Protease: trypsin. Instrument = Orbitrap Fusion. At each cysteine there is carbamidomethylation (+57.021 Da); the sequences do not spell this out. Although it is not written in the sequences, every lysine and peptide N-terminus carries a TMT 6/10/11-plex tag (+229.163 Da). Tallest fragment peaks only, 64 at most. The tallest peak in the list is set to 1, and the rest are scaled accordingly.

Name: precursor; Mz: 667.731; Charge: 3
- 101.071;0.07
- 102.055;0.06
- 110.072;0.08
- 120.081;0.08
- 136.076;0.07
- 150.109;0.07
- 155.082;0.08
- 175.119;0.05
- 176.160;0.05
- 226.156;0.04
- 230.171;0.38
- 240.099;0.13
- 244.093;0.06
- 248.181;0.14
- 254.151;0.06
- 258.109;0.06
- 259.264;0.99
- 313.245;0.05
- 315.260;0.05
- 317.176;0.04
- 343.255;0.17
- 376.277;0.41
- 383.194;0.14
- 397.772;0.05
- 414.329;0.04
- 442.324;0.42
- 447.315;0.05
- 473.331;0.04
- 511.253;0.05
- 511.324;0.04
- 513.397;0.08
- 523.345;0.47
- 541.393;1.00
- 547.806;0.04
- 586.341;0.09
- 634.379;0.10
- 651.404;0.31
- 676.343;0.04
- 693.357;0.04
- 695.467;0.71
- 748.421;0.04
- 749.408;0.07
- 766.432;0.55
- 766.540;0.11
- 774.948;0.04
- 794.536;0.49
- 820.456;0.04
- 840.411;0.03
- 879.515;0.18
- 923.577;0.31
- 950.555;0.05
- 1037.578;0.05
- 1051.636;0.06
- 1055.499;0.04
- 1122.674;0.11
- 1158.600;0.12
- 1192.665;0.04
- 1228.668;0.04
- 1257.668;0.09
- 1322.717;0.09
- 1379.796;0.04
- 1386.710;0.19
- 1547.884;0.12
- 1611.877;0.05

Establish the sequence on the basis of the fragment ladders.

The precursor at m/z 667.731, charge 3+, has a neutral mass of 2000.171 Da.

Reading from the C-terminal end, the y series starts at water plus a proton (19.018):
y1 376.277: +357.259 = K(+229.16)
y2 523.345: +147.068 = F
y3 651.404: +128.059 = Q
y4 766.432: +115.028 = D
y5 879.515: +113.083 = L/I
y6 950.555: +71.040 = A
Between the last y ion and the whole peptide (MH+): 1050.62 = an unread stretch

b series from the N-terminal end, starting value H+ (1.007):
b1 343.255: +342.248 = L/I with the terminal +229.16
b2 442.324: +99.069 = V
b3 541.393: +99.069 = V
b5 695.467: +154.074 = a gap, perhaps G + P
b6 794.536: +99.069 = V
b7 923.577: +129.041 = E
b8 1051.636: +128.059 = Q
b9 1122.674: +71.038 = A

Together the steps give LVV[gap 154.074]VEQALDQFK, with each open stretch written as its mass. L = Leu or Ile.

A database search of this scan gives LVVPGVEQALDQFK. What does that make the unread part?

PG weighs 154.074, for the gap of 154.074.
Its calculated mass is 2000.171 Da, and the precursor gives 2000.171.

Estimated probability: 0.99
Interpreted peaks: b3 = 541.39, b5 = 695.47, y4 = 766.43, b6 = 794.54, y2 = 523.35, b2 = 442.32, y1 = 376.28, whole tag = 230.17, b7 = 923.58, y3 = 651.40, y5 = 879.52, b1 = 343.26, internal PGVE = 383.19, internal EQ-H2O = 240.10, a6 = 766.54, b9 = 1122.67, y3-NH3 = 634.38, internal PG = 155.08, a3 = 513.40, immonium F = 120.08, y4-NH3 = 749.41, immonium Q = 101.07, b8 = 1051.64, internal VPG = 254.15, internal DQ = 244.09, internal EQ = 258.11, immonium E = 102.06, internal PGVEQ = 511.25, y6 = 950.56, a1 = 315.26, a2 = 414.33, y4-H2O = 748.42